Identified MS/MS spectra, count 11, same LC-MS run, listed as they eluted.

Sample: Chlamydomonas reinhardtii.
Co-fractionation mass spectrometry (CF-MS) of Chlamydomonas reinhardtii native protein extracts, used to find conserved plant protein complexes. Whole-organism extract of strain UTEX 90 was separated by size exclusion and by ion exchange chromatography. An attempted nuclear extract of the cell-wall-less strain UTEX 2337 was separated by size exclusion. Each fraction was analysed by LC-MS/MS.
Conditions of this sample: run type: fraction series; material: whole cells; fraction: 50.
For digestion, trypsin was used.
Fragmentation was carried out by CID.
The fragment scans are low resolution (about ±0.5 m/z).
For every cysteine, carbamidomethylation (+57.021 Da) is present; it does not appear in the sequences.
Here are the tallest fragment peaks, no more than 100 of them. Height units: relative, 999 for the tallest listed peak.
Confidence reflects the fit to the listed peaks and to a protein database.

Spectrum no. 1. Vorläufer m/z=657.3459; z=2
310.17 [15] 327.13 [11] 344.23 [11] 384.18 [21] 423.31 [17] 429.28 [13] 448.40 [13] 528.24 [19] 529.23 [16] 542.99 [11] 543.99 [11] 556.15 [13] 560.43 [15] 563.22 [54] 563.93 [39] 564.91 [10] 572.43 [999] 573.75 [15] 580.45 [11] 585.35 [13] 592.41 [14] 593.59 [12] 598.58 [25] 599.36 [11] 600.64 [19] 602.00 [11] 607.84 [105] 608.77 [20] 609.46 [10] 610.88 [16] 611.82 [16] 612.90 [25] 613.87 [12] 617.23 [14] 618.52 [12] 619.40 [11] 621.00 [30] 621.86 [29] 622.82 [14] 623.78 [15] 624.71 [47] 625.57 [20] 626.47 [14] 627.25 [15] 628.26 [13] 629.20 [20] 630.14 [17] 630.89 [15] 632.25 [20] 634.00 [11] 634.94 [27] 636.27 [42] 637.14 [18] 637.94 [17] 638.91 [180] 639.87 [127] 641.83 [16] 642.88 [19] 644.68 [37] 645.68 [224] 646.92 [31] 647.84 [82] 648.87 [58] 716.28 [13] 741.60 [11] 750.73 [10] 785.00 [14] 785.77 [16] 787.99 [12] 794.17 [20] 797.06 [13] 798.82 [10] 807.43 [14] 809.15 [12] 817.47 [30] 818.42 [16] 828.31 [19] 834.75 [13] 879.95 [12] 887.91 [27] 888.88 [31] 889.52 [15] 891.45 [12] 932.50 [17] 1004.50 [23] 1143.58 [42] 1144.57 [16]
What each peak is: 817.47 y7; 1143.58 y10 +PND; 572.43 y10²⁺; 607.84 y11²⁺ +A; 1004.50 b10; 818.42 y7 M+1; 1144.57 y10 M+1
Proposed peptide: VAPNDTGHVIYK, high, 99%
Intensity explained: 38% | Protein match: pyruvate decarboxylase (CHLRE_03g165700v5, A0A2K3DWR0) | Species: Chlamydomonas reinhardtii | Stretches of unproven order: P3-D5, T6-I10, Y11-K12

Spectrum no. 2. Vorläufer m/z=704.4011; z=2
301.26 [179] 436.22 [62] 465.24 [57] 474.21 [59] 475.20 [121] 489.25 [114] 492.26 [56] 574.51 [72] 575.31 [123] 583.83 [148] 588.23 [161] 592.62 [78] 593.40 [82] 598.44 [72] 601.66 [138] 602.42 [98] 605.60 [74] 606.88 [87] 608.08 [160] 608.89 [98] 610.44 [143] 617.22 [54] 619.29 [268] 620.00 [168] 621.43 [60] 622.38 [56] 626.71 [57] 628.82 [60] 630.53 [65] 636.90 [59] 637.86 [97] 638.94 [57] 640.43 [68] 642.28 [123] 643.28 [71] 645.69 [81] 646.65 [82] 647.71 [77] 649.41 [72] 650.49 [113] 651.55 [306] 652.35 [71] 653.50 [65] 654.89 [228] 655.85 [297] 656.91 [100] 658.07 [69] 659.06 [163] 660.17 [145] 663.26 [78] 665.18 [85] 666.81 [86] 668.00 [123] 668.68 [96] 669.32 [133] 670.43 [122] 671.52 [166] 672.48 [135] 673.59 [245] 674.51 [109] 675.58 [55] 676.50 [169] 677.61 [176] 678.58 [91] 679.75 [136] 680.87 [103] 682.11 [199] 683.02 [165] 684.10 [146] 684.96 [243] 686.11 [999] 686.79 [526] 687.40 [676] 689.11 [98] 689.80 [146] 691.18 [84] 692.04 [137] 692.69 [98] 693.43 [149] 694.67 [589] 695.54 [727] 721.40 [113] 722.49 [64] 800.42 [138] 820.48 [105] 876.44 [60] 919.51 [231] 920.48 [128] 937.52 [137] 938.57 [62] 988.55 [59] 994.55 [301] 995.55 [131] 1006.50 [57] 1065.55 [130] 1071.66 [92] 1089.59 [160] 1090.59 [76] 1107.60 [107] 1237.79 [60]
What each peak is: 301.26 y3 +PGK; 489.25 y5 +ST; 588.23 y6 +V; 687.40 y7 +V; 800.42 y8 +I; 937.52 y9 +H; 994.55 y10 +G; 1065.55 y11 +A; 583.83 y12²⁺ +T; 1237.79 y13 +A; 619.29 y13²⁺; 721.40 b8; 820.48 b9 +V; 919.51 b10 +V; 1006.50 b11 +S; 1107.60 b12 +T; 988.55 b11-H2O; 1089.59 b12-H2O; 693.43 a8; 695.54 precursor-H2O²⁺; 722.49 b8 M+1; 938.57 y9 M+1; 995.55 y10 M+1
Proposed peptide: AVATAGHIVVSTPGK, high, 99%
Intensity explained: 29% | Protein match: RNA helicase (CHLRE_12g526850v5, A0A2K3D4J1) | Species: Chlamydomonas reinhardtii | Stretches of unproven order: A1-V2, P13-K15

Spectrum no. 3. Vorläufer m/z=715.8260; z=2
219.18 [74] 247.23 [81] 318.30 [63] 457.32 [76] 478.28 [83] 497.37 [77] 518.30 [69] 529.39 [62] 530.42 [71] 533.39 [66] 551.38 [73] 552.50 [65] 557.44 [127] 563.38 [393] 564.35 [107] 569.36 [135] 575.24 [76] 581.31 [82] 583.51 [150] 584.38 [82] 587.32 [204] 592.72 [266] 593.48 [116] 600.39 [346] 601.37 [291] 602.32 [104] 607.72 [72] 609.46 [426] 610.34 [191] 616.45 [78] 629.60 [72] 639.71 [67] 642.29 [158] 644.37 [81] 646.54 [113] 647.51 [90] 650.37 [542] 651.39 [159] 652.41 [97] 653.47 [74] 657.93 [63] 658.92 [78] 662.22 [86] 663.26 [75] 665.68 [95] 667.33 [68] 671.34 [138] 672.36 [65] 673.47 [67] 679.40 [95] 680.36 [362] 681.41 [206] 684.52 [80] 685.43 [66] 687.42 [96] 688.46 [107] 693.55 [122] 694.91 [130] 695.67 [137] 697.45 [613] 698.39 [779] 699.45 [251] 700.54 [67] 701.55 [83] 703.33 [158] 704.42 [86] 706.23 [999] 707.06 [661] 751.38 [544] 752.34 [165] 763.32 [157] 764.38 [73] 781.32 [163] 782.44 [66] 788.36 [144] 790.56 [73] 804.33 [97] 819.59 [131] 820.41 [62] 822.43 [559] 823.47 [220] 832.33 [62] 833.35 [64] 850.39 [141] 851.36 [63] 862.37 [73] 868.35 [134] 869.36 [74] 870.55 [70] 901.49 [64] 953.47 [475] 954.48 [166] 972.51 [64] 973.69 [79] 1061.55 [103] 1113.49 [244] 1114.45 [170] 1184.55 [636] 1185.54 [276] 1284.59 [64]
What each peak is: 563.38 y5; 650.37 y6 +S; 751.38 y7 +T; 822.43 y8 +A; 953.47 y9 +M; 1113.49 y10 +C; 557.44 y10²⁺; 1184.55 y11 +A; 592.72 y11²⁺; 642.29 y12²⁺ +V; 247.23 b2 +FV; 318.30 b3 +A; 478.28 b4 +C; 609.46 b5 +M; 680.36 b6 +A; 781.32 b7 +T; 868.35 b8 +S; 1284.59 b12; 662.22 b6-H2O; 763.32 b7-H2O; 850.39 b8-H2O; 219.18 a2; 581.31 a5; 564.35 y5 M+1; 610.34 b5 M+1; 651.39 y6 M+1; 681.41 b6 M+1; 752.34 y7 M+1; 782.44 b7 M+1; 823.47 y8 M+1; 851.36 b8-H2O M+1; 869.36 b8 M+1; 954.48 y9 M+1; 1114.45 y10 M+1; 1185.54 y11 M+1
Proposed peptide: FVACMATSPDGFK, high, 99%
Intensity explained: 46% | Protein match: Uncharacterized protein (CHLRE_06g273050v5, A8HVN7) | Species: Chlamydomonas reinhardtii | Stretches of unproven order: P9-F12

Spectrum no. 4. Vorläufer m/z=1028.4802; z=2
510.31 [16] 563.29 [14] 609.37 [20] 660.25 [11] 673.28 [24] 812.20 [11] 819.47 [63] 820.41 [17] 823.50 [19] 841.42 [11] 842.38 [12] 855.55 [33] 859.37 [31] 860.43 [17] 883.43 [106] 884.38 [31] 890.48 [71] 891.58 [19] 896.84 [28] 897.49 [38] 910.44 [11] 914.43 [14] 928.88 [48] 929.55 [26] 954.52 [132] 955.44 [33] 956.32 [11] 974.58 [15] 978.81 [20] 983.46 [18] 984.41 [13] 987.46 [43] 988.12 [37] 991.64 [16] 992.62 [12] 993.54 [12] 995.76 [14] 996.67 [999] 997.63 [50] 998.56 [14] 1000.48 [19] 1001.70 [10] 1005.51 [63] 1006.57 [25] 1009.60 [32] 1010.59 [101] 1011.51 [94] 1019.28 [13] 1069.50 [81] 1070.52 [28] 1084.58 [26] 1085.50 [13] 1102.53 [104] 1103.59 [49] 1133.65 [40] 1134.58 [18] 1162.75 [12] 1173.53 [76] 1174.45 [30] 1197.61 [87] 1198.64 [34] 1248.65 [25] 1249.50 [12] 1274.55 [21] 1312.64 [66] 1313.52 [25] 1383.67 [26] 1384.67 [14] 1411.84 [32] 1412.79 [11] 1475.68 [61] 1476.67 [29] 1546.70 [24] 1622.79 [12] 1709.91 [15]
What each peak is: 673.28 y5; 883.43 y7 +PI; 954.52 y8 +A; 1069.50 y9 +D; 1197.61 y10 +K; 1312.64 y11 +D; 1475.68 y12 +Y; 855.55 y14²⁺ +SF; 928.88 y15²⁺ +F; 859.37 b7; 987.46 b8 +K; 1102.53 b9 +D; 1173.53 b10 +A; 1383.67 b12 +PI; 1546.70 b13 +Y; 1084.58 b9-H2O; 860.43 b7 M+1; 884.38 y7 M+1; 955.44 y8 M+1; 1070.52 y9 M+1; 1103.59 b9 M+1; 1174.45 b10 M+1; 1198.64 y10 M+1; 1313.52 y11 M+1; 1384.67 b12 M+1; 1476.67 y12 M+1
Proposed peptide: AQFSFYDKDAPIYTM[Oxidation]SR, high, 99%
Intensity explained: 36% | Protein match: Glucose-1-phosphate adenylyltransferase (STA6, Q9LLL6) | Species: Chlamydomonas reinhardtii | Stretches of unproven order: A1-Q2, S4-F5, P11-I12, T14-R17

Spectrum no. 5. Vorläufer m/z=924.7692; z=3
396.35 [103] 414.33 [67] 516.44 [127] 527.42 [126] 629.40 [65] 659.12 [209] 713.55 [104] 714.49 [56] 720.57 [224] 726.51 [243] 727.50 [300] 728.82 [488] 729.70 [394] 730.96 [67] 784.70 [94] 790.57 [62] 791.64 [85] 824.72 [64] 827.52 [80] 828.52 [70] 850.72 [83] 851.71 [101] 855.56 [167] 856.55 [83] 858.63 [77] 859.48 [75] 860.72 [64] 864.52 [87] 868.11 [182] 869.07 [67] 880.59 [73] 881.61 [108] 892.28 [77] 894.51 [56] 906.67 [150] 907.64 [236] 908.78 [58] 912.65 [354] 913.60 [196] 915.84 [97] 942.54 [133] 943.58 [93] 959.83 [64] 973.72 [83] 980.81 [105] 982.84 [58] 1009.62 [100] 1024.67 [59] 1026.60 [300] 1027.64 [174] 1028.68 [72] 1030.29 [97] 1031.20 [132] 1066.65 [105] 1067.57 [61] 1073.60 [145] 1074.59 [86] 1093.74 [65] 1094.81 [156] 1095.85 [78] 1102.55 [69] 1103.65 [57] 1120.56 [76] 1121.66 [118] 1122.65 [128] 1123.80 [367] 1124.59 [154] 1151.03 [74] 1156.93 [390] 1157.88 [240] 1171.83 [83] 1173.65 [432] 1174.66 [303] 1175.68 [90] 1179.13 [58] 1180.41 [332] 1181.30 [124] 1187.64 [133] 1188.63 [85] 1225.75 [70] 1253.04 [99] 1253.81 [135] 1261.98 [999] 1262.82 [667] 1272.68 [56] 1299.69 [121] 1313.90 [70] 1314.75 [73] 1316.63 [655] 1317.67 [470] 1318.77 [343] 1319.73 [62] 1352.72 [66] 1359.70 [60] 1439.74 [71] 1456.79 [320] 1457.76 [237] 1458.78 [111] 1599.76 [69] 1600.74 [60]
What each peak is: 516.44 y4; 629.40 y5 +I; 855.56 y7 +PE; 912.65 y8 +G; 1026.60 y9 +N; 1173.65 y10 +F; 1272.68 y11 +V; 1359.70 y12 +S; 1456.79 y13 +P; 728.82 y13²⁺; 850.72 y15²⁺ +NE; 973.72 y17²⁺ +DM; 1123.80 y19²⁺ +WN; 1180.41 y20²⁺ +I; 1261.98 y21²⁺ +Y; 414.33 b3 +HLY; 527.42 b4 +I; 713.55 b5 +W; 827.52 b6 +N; 942.54 b7 +D; 1073.60 b8 +M; 1187.64 b9 +N; 1316.63 b10 +E; 659.12 b10²⁺; 1599.76 b13 +PSV; 1313.90 b22²⁺; 894.51 y8-H2O; 1009.62 y9-NH3; 1439.74 y13-NH3; 396.35 b3-H2O; 1299.69 b10-NH3; 791.64 b13-H2O²⁺; 714.49 b5 M+1; 856.55 y7 M+1; 913.60 y8 M+1; 943.58 b7 M+1; 1027.64 y9 M+1; 1074.59 b8 M+1; 1174.66 y10 M+1; 1188.63 b9 M+1; 1317.67 b10 M+1; 1457.76 y13 M+1; 1600.74 b13 M+1
Proposed peptide: HLYIWNDMNEPSVFNGPEITMHK, high, 99%
Intensity explained: 53% | Protein match: Glucosidase II subunit alpha (CHLRE_03g190500v5, A0A2K3DYA8) | Species: Chlamydomonas reinhardtii | Stretches of unproven order: H1-L2, P17-E18, T20-H22

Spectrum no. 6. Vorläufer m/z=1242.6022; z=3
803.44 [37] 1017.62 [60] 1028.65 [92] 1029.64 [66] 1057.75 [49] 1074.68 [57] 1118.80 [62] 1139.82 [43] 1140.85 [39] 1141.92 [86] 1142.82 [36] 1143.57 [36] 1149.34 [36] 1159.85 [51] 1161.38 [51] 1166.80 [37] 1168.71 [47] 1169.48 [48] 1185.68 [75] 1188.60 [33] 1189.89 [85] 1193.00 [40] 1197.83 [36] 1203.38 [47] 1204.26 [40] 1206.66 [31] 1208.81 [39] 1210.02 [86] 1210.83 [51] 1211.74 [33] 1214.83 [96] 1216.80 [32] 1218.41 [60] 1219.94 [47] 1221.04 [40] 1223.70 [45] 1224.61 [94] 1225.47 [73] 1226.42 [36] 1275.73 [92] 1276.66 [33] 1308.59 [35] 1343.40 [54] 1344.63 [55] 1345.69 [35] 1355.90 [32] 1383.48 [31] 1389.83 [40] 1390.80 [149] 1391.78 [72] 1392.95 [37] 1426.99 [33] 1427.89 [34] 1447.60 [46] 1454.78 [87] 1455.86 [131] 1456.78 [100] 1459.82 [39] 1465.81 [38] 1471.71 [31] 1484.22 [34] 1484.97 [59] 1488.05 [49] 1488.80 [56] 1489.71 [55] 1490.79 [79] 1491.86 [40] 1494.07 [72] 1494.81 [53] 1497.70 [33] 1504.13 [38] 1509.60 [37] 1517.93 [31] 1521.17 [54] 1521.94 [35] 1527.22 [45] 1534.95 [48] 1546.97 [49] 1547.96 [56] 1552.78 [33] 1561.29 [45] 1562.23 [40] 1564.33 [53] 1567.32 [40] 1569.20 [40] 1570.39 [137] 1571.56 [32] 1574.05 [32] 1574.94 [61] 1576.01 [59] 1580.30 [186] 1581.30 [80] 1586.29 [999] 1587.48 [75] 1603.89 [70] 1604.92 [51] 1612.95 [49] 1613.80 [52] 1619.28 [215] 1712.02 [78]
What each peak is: 1074.68 y11; 1275.73 y14 +GGS; 1390.80 y15 +D; 1603.89 y17 +NV; 1455.86 y31²⁺; 1570.39 y34²⁺ +ATG; 1141.92 y37³⁺ +PAD; 1490.79 b15; 1547.96 b16 +G; 1276.66 y14 M+1; 1391.78 y15 M+1; 1491.86 b15 M+1
Proposed peptide: ATMPADATGPHVDLLGGFGGDAANVDGGSGTINSTVAGVR, high, 99%
Intensity explained: 15% | Protein match: Vacuolar protein sorting-associated protein 54 (CHLRE_02g087551v5, A0A2K3E109) | Species: Chlamydomonas reinhardtii | Stretches of unproven order: A1-M3, P4-D6, A7-G9, P10-L15, G17-A23, N24-V25, G27-S29, G30-R40

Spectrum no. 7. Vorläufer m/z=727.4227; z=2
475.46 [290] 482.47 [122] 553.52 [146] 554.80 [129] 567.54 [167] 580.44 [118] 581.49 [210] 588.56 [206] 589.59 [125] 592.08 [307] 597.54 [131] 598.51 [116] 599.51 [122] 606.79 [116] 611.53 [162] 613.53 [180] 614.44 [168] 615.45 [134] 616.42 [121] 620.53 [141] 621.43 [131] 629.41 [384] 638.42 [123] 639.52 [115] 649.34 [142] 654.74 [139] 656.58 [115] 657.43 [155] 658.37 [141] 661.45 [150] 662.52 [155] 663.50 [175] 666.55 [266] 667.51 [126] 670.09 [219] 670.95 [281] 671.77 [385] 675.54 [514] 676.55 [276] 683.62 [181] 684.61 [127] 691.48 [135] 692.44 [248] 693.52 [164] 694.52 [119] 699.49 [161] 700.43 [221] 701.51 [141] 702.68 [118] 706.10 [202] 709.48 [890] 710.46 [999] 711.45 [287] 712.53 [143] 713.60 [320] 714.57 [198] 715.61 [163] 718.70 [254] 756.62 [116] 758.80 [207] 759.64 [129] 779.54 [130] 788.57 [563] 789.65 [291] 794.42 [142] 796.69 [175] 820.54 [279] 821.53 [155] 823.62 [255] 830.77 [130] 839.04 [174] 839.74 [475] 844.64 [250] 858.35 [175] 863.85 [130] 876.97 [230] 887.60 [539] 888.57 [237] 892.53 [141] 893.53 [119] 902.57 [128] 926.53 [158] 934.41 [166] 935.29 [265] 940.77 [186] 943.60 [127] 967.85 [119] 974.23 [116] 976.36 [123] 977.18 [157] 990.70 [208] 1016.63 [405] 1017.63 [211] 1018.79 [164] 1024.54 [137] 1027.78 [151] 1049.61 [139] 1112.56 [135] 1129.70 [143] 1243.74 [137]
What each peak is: 475.46 y4; 675.54 y6 +SL; 788.57 y7 +L; 887.60 y8 +V; 1016.63 y9 +E; 1129.70 y10 +L; 1243.74 y11 +N; 666.55 b6; 779.54 b7 +L; 718.70 precursor-H2O²⁺; 667.51 b6 M+1; 676.55 y6 M+1; 789.65 y7 M+1; 888.57 y8 M+1; 1017.63 y9 M+1
Proposed peptide: LPNLEVLSLSVNR, high, 99%
Intensity explained: 21% | Protein match: Flagellar associated protein (CHLRE_14g625550v5, A0A2K3CYA1) | Species: Chlamydomonas reinhardtii | Stretches of unproven order: L1-P2, S8-L9, S10-R13

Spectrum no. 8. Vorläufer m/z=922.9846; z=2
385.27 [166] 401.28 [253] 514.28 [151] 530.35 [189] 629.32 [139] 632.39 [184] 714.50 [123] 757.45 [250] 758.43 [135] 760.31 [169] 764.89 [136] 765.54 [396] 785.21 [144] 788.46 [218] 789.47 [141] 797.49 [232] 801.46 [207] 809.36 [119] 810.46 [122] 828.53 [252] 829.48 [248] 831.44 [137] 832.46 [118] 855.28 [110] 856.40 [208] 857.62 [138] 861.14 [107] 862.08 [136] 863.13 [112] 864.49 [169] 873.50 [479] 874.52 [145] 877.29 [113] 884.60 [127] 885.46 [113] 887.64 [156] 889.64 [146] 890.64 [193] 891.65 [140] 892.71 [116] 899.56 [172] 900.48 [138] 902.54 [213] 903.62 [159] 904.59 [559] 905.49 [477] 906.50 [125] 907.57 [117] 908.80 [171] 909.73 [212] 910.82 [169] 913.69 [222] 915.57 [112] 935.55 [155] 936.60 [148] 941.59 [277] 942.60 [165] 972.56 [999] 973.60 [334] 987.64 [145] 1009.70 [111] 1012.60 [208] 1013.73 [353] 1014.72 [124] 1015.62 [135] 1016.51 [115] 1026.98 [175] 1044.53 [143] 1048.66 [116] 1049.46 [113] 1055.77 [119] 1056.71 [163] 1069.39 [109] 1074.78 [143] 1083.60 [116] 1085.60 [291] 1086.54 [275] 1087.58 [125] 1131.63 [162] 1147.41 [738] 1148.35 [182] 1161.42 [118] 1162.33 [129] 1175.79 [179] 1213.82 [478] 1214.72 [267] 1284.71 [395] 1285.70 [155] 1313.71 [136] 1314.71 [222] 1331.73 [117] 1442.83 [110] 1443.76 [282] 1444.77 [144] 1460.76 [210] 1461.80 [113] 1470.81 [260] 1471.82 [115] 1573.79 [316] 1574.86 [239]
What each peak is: 385.27 y3 +LPR; 514.28 y4 +E; 714.50 y6 +SL; 801.46 y7 +S; 915.57 y8 +N; 972.56 y9 +G; 1085.60 y10 +I; 1213.82 y11 +Q; 1284.71 y12 +A; 1470.81 y13 +W; 632.39 b5; 760.31 b6 +Q; 873.50 b7 +I; 1044.53 b9 +GN; 1131.63 b10 +S; 1331.73 b12 +SL; 1460.76 b13 +E; 1573.79 b14 +L; 856.40 b7-NH3; 1313.71 b12-H2O; 1314.71 b12-NH3; 1442.83 b13-H2O; 1443.76 b13-NH3; 874.52 b7 M+1; 973.60 y9 M+1; 1214.72 y11 M+1; 1285.70 y12 M+1; 1444.77 b13-NH3 M+1; 1461.80 b13 M+1; 1471.82 y13 M+1; 1574.86 b14 M+1
Proposed peptide: FQVWAQIGNSSLELPR, high, 99%
Intensity explained: 37% | Protein match: Gelsolin-like domain-containing protein (CHLRE_12g555550v5, A0A2K3D5U6) | Species: Chlamydomonas reinhardtii | Stretches of unproven order: F1-V3, S11-L12, P15-R16

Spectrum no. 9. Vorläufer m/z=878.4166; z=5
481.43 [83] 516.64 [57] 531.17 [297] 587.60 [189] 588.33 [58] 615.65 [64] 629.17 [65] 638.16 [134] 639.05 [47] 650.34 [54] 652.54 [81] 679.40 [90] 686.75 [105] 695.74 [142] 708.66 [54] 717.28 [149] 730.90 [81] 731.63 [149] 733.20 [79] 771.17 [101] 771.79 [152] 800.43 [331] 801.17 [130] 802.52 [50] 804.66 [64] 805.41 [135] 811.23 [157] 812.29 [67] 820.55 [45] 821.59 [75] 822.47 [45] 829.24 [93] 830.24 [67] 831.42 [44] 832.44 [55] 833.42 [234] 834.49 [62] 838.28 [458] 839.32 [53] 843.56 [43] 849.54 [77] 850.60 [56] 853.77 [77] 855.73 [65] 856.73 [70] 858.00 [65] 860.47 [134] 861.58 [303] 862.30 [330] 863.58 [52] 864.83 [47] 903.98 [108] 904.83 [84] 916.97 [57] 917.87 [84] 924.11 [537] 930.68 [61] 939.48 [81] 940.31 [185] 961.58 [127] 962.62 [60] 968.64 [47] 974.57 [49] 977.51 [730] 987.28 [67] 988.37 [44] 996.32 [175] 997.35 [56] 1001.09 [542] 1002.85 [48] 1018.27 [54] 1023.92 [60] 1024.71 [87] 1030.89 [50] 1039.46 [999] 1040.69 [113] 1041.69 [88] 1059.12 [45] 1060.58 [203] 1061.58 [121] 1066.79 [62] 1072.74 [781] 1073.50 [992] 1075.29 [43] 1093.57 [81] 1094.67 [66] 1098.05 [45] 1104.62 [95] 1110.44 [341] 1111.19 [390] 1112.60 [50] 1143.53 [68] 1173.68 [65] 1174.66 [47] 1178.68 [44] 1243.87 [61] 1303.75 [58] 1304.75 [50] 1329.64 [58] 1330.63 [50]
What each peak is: 820.55 y7; 771.17 y20³⁺; 800.43 y21³⁺ +S; 861.58 y23³⁺ +AL; 1072.74 y28³⁺; 1110.44 y29³⁺ +L; 588.33 b5; 832.44 b7 +DE; 961.58 b8 +E; 481.43 b8²⁺; 1060.58 b9 +V; 1173.68 b10 +L; 587.60 b10²⁺; 730.90 b13²⁺ +TDA; 811.23 b14²⁺ +C; 903.98 b15²⁺ +W; 939.48 b16²⁺ +A; 996.32 b17²⁺ +L; 1039.46 b18²⁺ +S; 638.16 b11²⁺ or y11²⁺; 962.62 b8 M+1; 1061.58 b9 M+1; 1174.66 b10 M+1
Proposed peptide: LIHHSDEEVLTDACWALSYLSDGDNDRIDKVIESGVCR, high, 99%
Intensity explained: 33% | Protein match: Importin subunit alpha (CHLRE_04g215850v5, A8J9Q1) | Species: Chlamydomonas reinhardtii | Stretches of unproven order: L1-S5, D6-E7, T11-A13, Y19-V31, I32-R38

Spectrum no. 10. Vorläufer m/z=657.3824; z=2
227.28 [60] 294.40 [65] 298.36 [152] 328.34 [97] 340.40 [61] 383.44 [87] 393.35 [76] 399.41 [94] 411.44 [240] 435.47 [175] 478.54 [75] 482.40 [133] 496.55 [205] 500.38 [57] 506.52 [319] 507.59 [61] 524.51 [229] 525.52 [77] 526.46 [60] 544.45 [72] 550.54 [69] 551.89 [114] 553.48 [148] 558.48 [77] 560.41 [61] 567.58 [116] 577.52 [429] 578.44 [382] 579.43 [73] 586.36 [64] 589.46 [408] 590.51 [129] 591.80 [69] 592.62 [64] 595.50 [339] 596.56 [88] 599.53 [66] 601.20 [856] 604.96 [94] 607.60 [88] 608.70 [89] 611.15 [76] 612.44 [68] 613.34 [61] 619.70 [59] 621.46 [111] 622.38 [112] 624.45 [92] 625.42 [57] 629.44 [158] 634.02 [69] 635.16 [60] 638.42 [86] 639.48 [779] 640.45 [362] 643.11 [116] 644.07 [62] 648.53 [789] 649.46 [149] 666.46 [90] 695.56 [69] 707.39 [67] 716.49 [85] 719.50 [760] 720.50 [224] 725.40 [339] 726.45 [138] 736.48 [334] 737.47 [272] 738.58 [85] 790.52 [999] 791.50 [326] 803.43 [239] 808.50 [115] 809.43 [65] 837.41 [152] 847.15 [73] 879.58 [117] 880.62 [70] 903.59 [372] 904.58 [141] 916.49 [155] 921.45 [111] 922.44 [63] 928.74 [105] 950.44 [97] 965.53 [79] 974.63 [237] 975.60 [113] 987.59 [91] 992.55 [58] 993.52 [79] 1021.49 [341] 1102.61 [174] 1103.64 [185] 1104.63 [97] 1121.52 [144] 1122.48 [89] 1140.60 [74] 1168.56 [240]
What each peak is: 435.47 y3 +FLR; 506.52 y4 +A; 577.52 y5 +A; 719.50 y7 +AA; 790.52 y8 +A; 903.59 y9 +L; 974.63 y10 +A; 1103.64 y11 +E; 601.20 y12²⁺ +P; 340.40 b3 +LPE; 411.44 b4 +A; 524.51 b5 +L; 595.50 b6 +A; 666.46 b7 +A; 808.50 b9 +AA; 879.58 b10 +A; 560.41 y5-NH3; 393.35 b4-H2O; 383.44 a4; 496.55 a5; 507.59 y4 M+1; 525.52 b5 M+1; 596.56 b6 M+1; 720.50 y7 M+1; 791.50 y8 M+1; 809.43 b9 M+1; 880.62 b10 M+1; 904.58 y9 M+1; 975.60 y10 M+1; 1104.63 y11 M+1
Proposed peptide: LPEALAAAAAFLR, high, 99%
Intensity explained: 42% | Protein match: Pherophorin domain-containing protein (CHLRE_16g693300v5, A0A2K3CSG0) | Species: Chlamydomonas reinhardtii | Stretches of unproven order: F11-R13

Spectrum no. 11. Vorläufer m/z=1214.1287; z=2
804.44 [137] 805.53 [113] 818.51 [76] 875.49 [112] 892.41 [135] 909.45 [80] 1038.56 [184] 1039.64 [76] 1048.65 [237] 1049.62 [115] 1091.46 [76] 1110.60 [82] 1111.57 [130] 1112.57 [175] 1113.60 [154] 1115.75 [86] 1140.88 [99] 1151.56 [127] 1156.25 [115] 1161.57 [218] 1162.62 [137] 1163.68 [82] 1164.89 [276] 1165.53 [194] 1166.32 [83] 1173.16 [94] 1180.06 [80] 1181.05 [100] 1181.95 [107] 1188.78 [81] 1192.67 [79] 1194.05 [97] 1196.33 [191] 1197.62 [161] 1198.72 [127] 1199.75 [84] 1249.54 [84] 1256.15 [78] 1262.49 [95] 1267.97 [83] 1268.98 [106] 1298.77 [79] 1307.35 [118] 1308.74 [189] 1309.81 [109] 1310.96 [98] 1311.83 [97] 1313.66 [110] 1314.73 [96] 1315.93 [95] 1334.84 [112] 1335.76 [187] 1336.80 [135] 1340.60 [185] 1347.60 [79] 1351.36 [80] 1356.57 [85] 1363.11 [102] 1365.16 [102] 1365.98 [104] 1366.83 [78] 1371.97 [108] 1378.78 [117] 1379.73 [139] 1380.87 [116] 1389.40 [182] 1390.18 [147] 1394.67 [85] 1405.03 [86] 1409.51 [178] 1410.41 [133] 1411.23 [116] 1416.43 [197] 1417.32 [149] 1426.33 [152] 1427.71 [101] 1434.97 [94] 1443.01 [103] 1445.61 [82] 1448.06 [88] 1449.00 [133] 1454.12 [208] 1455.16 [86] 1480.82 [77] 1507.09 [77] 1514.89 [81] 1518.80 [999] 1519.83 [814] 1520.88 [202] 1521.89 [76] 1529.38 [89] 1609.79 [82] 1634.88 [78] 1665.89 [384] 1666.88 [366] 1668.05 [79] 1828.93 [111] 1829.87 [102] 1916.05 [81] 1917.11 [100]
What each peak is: 818.51 y7; 1048.65 y9 +TE; 1161.57 y10 +I; 1308.74 y11 +F; 1518.80 y13 +PL; 1665.89 y14 +F; 1828.93 y15 +Y; 1916.05 y16 +S; 909.45 b8; 1379.73 b12; 1480.82 b13 +T; 1609.79 b14 +E; 892.41 b8-NH3; 1049.62 y9 M+1; 1162.62 y10 M+1; 1309.81 y11 M+1; 1380.87 b12 M+1; 1519.83 y13 M+1; 1666.88 y14 M+1; 1829.87 y15 M+1; 1917.11 y16 M+1
Proposed peptide: LGVQNSYFPLFITEDVLNTEK, fairly high, 90%
Intensity explained: 34% | Protein match: proline--tRNA ligase (CHLRE_10g429100v5, A0A2K3D9Q8) | Species: Chlamydomonas reinhardtii | Stretches of unproven order: L1-N5, P9-L10, D15-K21